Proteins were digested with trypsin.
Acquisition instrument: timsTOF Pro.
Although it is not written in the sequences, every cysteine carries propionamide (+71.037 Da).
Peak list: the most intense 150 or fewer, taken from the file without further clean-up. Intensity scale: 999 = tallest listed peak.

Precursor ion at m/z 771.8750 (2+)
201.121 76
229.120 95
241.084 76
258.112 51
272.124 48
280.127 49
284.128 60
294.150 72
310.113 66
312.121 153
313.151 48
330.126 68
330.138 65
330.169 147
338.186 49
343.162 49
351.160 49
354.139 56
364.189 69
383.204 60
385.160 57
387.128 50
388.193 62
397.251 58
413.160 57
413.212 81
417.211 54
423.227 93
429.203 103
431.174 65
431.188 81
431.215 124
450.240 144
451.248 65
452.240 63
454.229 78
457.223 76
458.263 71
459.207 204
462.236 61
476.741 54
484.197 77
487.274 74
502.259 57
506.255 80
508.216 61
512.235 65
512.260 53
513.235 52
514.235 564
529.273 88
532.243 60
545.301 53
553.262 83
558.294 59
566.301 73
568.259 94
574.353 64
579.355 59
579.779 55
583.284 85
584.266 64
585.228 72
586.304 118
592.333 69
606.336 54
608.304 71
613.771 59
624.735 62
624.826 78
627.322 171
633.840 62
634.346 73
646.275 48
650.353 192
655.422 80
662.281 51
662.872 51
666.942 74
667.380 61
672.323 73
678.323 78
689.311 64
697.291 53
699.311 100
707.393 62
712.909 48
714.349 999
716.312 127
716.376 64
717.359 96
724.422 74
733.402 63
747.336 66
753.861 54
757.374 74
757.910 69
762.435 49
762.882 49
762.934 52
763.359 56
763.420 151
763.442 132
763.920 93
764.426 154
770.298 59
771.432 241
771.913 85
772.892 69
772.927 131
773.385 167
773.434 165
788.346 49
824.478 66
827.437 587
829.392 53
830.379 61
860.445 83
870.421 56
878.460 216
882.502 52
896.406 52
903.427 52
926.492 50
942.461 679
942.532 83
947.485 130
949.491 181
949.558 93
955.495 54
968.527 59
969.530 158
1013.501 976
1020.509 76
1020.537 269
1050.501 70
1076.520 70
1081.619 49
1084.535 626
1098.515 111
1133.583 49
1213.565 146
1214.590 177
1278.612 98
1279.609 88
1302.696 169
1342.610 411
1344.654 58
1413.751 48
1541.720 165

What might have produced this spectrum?
TVEEAADLSLGYM(ox)K
How sure: almost certain

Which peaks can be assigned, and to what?
294.15 -> y2 | 514.24 -> y4 | 627.32 -> y5 | 714.35 -> y6 | 827.44 -> y7 | 942.46 -> y8 | 1013.50 -> y9 | 1084.54 -> y10 | 1213.57 -> y11 | 1342.61 -> y12 | 201.12 -> b2 | 330.17 -> b3 | 459.21 -> b4 | 716.31 -> b7 | 829.39 -> b8 | 650.35 -> y6-CH4SO | 878.46 -> y8-CH4SO | 1020.54 -> y10-CH4SO | 512.24 -> b5-H2O | 583.28 -> b6-H2O | 431.22 -> a4 | 762.88 -> p-H2O^2 | 763.36 -> p-NH3^2 | 229.12 -> internal VE | 272.12 -> internal EAA

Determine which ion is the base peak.
m/z 714.349 is identified as y6, representing the last 6 residues (SLGYMK), charge 1+.

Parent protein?
Isoaspartyl peptidase/L-asparaginase (ASRGL1, Q7L266), residues 243 to 256.

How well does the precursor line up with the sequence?
Since the calculated m/z is 771.8714, the error works out to +4.6 ppm.

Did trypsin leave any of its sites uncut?
None were missed.